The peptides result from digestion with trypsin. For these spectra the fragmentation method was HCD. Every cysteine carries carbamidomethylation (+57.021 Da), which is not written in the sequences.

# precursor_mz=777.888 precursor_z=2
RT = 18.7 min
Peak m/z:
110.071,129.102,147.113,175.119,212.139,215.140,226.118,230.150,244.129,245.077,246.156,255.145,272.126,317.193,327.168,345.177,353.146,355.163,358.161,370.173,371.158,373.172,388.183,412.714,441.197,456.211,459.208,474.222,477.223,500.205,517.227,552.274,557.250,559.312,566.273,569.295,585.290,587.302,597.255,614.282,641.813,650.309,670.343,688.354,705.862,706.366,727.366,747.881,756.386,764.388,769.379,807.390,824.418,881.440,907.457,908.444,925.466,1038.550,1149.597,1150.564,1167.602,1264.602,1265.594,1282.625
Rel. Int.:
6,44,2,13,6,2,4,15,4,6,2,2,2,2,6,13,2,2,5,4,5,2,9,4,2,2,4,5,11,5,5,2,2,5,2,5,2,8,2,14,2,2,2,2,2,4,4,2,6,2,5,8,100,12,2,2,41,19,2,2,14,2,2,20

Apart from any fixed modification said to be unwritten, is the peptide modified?
Yes, namely carbamylation on the N-terminus.

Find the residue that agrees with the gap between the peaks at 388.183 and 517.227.
With a residue mass of 129.043, glutamate (E) matches the gap of 129.044.

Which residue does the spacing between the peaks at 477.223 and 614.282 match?
Subtraction gives 137.059, which matches the residue mass of histidine (H) (137.059).

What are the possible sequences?
(+43.01)-TKDELTPLHCAAR
P(correct): 99%

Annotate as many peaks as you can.
- 824.418: y7
- 925.466: y8
- 1282.625: y11
- 1038.550: y9
- 614.282: y5
- 1167.602: y10
- 175.119: y1
- 477.223: y4
- 388.183: b3
- 807.390: y7-NH3
- 110.071: immonium H
- 245.077: int DE
- 371.158: b3-NH3
- 517.227: b4
- 358.161: int DEL
- 769.379: precursor-NH3(2+)
- 412.714: y7(2+)
- 459.208: int DELT
- 727.366: y6
- 370.173: b3-H2O
- 244.129: int KD
- 373.172: int KDE
- 317.193: y3
- 355.163: int KDE-H2O
- 650.309: int PLHCAA
- 215.140: int LT
- 641.813: y11(2+)
- 907.457: y8-H2O
- 1265.594: y11-NH3
- 255.145: b2-H2O
- 1264.602: y11-H2O
- 705.862: y12(2+)
- 246.156: y2
- 597.255: y5-NH3
- 908.444: y8-NH3
- 1150.564: y10-NH3

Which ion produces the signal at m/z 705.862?
For m/z 705.862, the assignment is y12(2+): the last 12 residues (KDELTPLHCAAR), charge 2+.